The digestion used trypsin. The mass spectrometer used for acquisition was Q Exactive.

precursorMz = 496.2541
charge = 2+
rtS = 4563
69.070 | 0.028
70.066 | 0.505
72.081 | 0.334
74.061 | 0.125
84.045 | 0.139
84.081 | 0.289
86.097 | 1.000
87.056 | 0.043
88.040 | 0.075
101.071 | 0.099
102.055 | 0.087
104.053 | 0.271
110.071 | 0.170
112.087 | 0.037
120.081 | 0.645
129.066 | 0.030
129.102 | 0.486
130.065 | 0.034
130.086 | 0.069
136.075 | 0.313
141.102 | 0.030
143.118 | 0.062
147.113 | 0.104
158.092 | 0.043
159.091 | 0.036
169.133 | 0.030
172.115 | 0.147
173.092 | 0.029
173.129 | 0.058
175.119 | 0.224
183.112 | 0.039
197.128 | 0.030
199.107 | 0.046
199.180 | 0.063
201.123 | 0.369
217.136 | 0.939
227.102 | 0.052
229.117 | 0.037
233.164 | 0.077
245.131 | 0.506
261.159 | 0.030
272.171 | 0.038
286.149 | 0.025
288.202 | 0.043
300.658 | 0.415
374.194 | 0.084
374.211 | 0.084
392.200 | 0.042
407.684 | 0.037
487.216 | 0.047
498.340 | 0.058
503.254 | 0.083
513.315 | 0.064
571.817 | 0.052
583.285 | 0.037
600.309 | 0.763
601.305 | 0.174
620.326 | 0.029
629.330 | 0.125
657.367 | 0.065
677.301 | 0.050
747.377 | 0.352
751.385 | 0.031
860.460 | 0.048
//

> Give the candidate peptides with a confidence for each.
MLFPEAQR
Posterior probability: 0.99
Alternative assignments: none

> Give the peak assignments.
y1 +R at 175.119, y3 +AQ at 374.211, y4 +E at 503.254, y5 +P at 600.309, y5++ at 300.658, y6 +F at 747.377, y6++ at 374.194, y7 +L at 860.460, b2 +ML at 245.131, b3 +F at 392.200, y1-NH3 at 158.092, y2-NH3 at 286.149, y5-NH3 at 583.285, a2 at 217.136, internal PE-CO at 199.107, internal PE at 227.102, internal LF-CO at 233.164, internal LF at 261.159, immonium P at 70.066, immonium E-H2O at 84.045, immonium L/I at 86.097, immonium Q at 101.071, immonium E at 102.055, immonium M at 104.053, immonium R-NH3 at 112.087, immonium F at 120.081

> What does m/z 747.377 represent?
The annotation at m/z 747.377 is y6, which stands for the last 6 residues (FPEAQR), charge 1+.

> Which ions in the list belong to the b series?
b2 and b3.

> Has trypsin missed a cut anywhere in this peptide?
Missed cleavages: none.

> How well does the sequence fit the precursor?
m/z calculated: 496.2551. Resulting error: -2.1 ppm.